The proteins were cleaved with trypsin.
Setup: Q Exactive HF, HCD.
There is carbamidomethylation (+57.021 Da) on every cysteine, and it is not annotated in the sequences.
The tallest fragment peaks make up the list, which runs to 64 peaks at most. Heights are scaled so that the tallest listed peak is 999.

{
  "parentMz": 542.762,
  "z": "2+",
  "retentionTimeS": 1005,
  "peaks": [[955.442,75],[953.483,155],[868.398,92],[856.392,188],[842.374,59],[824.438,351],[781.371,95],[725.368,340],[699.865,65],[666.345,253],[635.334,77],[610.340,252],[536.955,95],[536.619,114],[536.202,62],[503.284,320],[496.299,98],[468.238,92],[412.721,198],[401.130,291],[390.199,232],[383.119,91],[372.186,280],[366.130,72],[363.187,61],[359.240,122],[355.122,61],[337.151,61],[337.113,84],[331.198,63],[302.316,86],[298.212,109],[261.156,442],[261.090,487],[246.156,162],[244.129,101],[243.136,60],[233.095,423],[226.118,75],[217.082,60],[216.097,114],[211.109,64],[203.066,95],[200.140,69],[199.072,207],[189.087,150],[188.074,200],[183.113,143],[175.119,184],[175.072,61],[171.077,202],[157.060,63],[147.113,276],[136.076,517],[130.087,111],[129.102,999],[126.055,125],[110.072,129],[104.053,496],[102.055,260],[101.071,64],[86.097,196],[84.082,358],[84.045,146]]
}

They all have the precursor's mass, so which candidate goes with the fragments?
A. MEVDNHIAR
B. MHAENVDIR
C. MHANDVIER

A; MEVDNHIAR.

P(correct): 0.99
Annotation: immonium M = 104.05; b2 = 261.09; a2 = 233.10; y7 = 824.44; y6 = 725.37; immonium E = 102.06; y5 = 610.34; y7(2+) = 412.72; immonium L/I = 86.10; y1 = 175.12; y2 = 246.16; y8 = 953.48; immonium E-H2O = 84.05; immonium H = 110.07; y3 = 359.24; y4 = 496.30; y8-H2O(2+) = 468.24; y6(2+) = 363.19
Likely also present: ESSDYLENK (2+), giving y1 = 147.11; b2 = 217.08; y2 = 261.16; y3 = 390.20; y4 = 503.28; y5 = 666.35; y6 = 781.37; y8 = 955.44